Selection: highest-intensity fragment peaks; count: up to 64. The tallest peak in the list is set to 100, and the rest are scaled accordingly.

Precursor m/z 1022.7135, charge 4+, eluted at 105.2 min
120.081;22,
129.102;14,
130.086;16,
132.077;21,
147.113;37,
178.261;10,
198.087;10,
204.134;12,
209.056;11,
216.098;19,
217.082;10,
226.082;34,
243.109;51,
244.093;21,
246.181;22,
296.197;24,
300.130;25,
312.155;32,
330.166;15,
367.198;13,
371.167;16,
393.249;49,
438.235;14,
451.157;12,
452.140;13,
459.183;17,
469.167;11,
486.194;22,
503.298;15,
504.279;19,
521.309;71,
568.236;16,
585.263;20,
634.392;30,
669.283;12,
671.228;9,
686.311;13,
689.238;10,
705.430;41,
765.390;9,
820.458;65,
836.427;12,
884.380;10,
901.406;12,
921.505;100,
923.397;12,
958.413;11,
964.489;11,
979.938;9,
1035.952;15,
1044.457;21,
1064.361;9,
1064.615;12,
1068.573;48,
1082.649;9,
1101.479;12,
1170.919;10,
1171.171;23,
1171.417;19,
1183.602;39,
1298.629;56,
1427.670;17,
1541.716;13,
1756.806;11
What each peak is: 147.113 -> y1 | 246.181 -> y2 | 393.249 -> y3 | 521.309 -> y4 | 634.392 -> y5 | 705.430 -> y6 | 820.458 -> y7 | 921.505 -> y8 | 1068.573 -> y9 | 1183.602 -> y10 | 1298.629 -> y11 | 1427.670 -> y12 | 1541.716 -> y13 | 1756.806 -> y16 | 243.109 -> b2 | 300.130 -> b3 | 371.167 -> b4 | 486.194 -> b5 | 585.263 -> b6 | 686.311 -> b7 | 901.406 -> b9 | 923.397 -> b18^2+ | 979.938 -> b19^2+ | 1044.457 -> b20^2+ | 129.102 -> y1-H2O | 130.086 -> y1-NH3 | 503.298 -> y4-H2O | 504.279 -> y4-NH3 | 226.082 -> b2-NH3 | 469.167 -> b5-NH3 | 568.236 -> b6-NH3 | 669.283 -> b7-NH3 | 884.380 -> b9-NH3 | 1035.952 -> b20-NH3^2+ | 198.087 -> internal TN-H2O | 216.098 -> internal TN | 217.082 -> internal TD | 244.093 -> internal QD | 459.183 -> internal TQDN | 120.081 -> imm. F
Sequences that fit: {"NQGADVTNTTQDNGGDKELEMIGGTNEDDFTDAIQFVK": "99%"}
Modified residues: none | Elemental formula: C169H263N47O69S | Mass error: +0.3 ppm | Matched intensity: 76% | Backbone bonds with an ion: 24 of 37 | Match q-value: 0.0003 | Protein: Condensin complex subunit 1 (YCS4, Q06156) | Position in protein: 884-921 | Protein's organism: Saccharomyces cerevisiae | Observed mass: 4086.825 Da | Order not shown by the fragments: N1-Q2, N8-T9, T10-E18, M21-I22, G23-T25

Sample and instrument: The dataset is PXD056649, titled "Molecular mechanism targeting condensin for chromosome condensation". Taxon: Saccharomyces cerevisiae. Crosslinking mass spectrometry of recombinant budding yeast proteins to map how the shugoshin Sgo1 binds the condensin subunit Ycg1. Full-length Sgo1 with the condensin holo-complex, and an Sgo1 fragment (350-590) with a Ycg1-Brn1 subcomplex, were crosslinked with BS3 or EDC and the crosslinked bands were digested and analysed. Recorded for this sample: material: recombinant full-length Sgo1 with condensin holo-complex; treatment: BS3 crosslinking; extract: gel band, GluC then trypsin digest. The protease used was trypsin. MS instrument: Orbitrap Fusion Lumos.